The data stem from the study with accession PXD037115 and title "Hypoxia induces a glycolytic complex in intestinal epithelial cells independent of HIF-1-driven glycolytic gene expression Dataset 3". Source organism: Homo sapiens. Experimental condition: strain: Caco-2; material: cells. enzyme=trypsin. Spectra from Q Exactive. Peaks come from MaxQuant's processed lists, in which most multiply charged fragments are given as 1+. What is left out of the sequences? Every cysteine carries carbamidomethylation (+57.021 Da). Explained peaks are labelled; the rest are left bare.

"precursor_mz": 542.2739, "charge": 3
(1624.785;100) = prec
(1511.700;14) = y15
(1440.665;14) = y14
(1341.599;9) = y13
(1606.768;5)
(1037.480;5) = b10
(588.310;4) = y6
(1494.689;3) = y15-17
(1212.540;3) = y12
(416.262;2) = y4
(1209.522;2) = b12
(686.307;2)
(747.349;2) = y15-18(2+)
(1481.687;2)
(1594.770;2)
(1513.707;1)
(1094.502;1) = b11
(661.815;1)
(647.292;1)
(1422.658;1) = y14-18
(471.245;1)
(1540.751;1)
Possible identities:
- LAVEALSSLDGDLAGR and a potassium ion in place of a proton (+37.956 Da), position not fixed by the fragments: 40%
- other: 60%
Measured neutral mass: 1623.800 Da